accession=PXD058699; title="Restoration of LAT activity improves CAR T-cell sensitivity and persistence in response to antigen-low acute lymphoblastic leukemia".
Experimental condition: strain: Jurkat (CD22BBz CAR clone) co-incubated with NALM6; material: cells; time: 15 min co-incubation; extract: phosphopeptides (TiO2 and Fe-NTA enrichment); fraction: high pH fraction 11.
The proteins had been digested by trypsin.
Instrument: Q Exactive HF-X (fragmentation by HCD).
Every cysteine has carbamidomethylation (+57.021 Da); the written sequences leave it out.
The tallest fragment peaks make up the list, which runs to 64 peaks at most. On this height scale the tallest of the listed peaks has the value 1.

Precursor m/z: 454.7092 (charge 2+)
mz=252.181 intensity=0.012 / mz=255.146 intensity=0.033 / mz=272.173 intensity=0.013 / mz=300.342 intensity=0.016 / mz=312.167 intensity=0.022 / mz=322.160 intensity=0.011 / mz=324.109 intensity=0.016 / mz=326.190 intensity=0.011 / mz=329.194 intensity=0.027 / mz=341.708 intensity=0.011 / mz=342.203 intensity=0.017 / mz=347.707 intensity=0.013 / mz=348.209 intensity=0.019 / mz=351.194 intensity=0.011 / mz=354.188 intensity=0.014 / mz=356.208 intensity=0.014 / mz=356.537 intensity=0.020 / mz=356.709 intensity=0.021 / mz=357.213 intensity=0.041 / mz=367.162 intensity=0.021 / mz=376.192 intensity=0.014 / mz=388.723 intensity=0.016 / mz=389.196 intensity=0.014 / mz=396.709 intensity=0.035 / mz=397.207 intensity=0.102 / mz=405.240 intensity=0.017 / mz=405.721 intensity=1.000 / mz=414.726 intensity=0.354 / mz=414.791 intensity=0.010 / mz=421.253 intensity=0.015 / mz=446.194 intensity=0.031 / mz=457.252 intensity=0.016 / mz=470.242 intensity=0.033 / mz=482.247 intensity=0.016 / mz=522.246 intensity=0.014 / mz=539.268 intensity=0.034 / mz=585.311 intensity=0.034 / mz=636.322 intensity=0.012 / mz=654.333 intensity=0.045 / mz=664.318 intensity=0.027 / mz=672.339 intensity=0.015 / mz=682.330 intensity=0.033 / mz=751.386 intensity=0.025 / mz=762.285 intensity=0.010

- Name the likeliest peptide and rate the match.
  RS(ph)QQGPR
Estimated confidence: secure, 99%

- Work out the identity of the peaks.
  272.173 y2 +PR, 329.194 y3 +G, 457.252 y4 +Q, 585.311 y5 +Q, 324.109 b2 +RS(ph), 255.146 y2-NH3, 312.167 y3-NH3, 654.333 y6-H3PO4, 354.188 b3-H3PO4, 482.247 b4-H3PO4, 539.268 b5-H3PO4, 636.322 b6-H3PO4, 405.721 prec-H3PO4^2+, 446.194 prec-NH3^2+

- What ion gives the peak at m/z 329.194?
  The signal at m/z 329.194 corresponds to y3, namely the last 3 residues (GPR), charge 1+.

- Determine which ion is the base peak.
  The ion prec-H3PO4^2+ accounts for m/z 405.721: the whole peptide after loss of phosphoric acid.

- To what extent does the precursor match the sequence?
  The calculated m/z is 454.7085, so the error is +1.4 ppm.

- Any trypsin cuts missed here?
  The sequence shows 1: after R1.